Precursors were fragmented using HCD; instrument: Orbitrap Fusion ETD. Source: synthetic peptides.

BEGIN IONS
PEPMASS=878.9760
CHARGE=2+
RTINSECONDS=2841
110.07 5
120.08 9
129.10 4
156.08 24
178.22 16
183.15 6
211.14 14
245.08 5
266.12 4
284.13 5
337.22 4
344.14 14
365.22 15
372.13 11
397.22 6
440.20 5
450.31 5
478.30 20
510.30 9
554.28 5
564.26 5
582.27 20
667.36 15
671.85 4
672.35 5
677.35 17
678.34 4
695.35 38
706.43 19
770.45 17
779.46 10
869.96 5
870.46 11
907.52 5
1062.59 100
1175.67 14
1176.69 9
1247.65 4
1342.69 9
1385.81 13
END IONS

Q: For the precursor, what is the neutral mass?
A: 1755.937 Da, from (m/z − 1.00728) × 2.

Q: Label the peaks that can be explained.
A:
156.08 → y1 +H
284.13 → y2 +Q
397.22 → y3 +L
510.30 → y4 +L
706.43 → y6 +PV
1062.59 → y10
1175.67 → y11 +L
1385.81 → y13 +PL
770.45 → y15++ +PG
372.13 → b4
582.27 → b6 +PL
695.35 → b7 +L
1247.65 → b13
266.12 → y2-H2O
564.26 → b6-H2O
677.35 → b7-H2O
344.14 → a4
554.28 → a6
667.36 → a7
870.46 → prec-NH3++
183.15 → internal PL-CO
211.14 → internal PL
365.22 → internal PGPL
478.30 → internal PGPLL
110.07 → immonium H
678.34 → b7-H2O iso1
1176.69 → y11 iso1

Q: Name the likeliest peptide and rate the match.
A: C(cam)GPGPLLPTSAPVLLQH - almost certain, 99%

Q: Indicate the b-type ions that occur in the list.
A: b4, b6, b7 and b13.

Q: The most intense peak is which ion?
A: m/z 1062.59 is assigned as y10, that is, the last 10 residues (PTSAPVLLQH), charge 1+.

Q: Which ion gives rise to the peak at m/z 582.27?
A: The annotation at m/z 582.27 is b6, which stands for the first 6 residues (CGPGPL), charge 1+.